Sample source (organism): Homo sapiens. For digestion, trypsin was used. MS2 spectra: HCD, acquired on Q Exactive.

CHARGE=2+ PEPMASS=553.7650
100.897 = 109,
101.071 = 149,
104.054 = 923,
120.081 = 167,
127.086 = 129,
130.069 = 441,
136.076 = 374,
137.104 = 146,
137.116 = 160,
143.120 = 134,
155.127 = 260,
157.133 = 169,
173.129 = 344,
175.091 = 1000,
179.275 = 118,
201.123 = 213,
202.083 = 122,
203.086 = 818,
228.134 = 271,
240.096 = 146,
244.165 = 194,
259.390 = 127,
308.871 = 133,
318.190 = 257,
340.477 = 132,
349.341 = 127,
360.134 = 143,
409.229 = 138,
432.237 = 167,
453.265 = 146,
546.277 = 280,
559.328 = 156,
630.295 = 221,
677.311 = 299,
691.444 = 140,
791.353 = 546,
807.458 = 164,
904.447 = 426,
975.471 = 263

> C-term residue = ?
Lysine, symbol K.

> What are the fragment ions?
155.13 (y1 +K(+8.01)), 318.19 (y2 +Y), 432.24 (y3 +N), 546.28 (y4 +N), 677.31 (y5 +M), 791.35 (y6 +N), 904.45 (y7 +L), 975.47 (y8 +A), 203.09 (b2 +MA), 137.12 (y1-H2O), 175.09 (a2), 228.13 (internal-LN), 360.13 (internal-NMN), 104.05 (imm M), 136.08 (imm Y)

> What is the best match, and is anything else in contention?
MALNMNNYK(+8.01)
Reliability: 0.99

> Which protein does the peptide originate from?
Isoform 2 of Nebulette (NEBL, O76041-2), residues 37 to 45.

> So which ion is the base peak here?
At m/z 175.091 the ion is a2, which denotes the first 2 residues (MA), charge 1+, minus CO.

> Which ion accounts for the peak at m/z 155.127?
At m/z 155.127: y1, corresponding to the last residue (K), charge 1+.

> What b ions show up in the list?
b2.